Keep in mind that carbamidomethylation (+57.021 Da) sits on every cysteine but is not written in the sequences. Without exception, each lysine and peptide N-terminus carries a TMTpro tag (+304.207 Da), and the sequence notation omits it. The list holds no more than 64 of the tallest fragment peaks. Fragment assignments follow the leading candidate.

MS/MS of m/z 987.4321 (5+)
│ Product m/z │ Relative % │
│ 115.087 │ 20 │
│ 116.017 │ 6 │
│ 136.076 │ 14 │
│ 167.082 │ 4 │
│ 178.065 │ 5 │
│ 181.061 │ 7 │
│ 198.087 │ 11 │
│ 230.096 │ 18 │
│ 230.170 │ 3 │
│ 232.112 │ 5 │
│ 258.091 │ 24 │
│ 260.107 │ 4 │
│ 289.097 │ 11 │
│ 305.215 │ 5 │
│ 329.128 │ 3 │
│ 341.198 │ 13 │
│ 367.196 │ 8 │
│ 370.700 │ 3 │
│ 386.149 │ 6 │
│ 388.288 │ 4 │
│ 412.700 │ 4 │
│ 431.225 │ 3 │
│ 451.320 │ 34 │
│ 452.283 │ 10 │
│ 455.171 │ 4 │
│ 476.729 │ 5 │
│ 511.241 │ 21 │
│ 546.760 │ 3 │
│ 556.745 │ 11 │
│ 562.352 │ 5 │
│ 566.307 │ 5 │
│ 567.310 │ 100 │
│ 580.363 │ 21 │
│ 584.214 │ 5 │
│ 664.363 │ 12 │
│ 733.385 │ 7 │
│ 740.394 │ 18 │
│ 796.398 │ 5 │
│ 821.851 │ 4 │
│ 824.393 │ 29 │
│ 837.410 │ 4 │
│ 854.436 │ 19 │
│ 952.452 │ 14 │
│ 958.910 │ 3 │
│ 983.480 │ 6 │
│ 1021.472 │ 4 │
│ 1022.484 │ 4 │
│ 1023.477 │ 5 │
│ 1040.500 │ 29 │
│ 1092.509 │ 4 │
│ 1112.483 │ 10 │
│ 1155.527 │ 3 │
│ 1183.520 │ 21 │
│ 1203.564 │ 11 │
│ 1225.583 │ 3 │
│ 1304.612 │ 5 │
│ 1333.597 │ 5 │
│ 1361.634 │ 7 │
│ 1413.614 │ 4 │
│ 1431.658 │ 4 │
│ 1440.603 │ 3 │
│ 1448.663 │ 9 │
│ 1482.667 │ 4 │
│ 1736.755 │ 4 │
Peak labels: b2 at 567.31 | y1 at 451.32 | b4 at 824.39 | y6 at 1040.50 | internal PC at 258.09 | y2 at 580.36 | b7 at 1183.52 | y4 at 854.44 | y3 at 740.39 | internal PC-CO at 230.10 | imm. Y at 136.08 | b5 at 952.45 | b3 at 664.36 | y7 at 1203.56 | internal CQ at 289.10 | b6 at 1112.48 | b1 at 452.28 | y10 at 1448.66 | y9 at 1361.63 | y5 at 983.48 | internal PCQ at 386.15 | internal PCPNN(deam) at 584.21 | y6-NH3 at 1023.48 | tag ion at 305.22 | a4 at 796.40 | y8 at 1304.61 | y2-H2O at 562.35 | internal CV-CO at 232.11 | y12 at 1736.76 | y6-H2O at 1022.48 | internal CV at 260.11 | y4-NH3 at 837.41 | b9 at 1440.60 | internal CAP at 329.13 | y3++ at 370.70 | a7 at 1155.53
Possible sequences:
1) FDPCQCAPCPNN(deam)GRPTLSGTECLCVCQSGTYGENCEK	70%
2) FDPCQCAPCPN(deam)NGRPTLSGTECLCVCQSGTYGENCEK	15%
Source protein: Complement component C6 (C6, P13671)
Protein's organism: Homo sapiens

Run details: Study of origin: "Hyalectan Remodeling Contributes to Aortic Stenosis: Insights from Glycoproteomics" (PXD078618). Biological source: Homo sapiens. Conditions of this sample: material: aortic valve leaflet; extract: guanidine HCl extract, glycopeptide enriched (HILIC-Z); multiplexed groups: control valve, noncalcified and calcified regions of diseased valve, pooled reference. The enzyme used for digestion was trypsin. Run on Orbitrap Ascend, fragmented with HCD.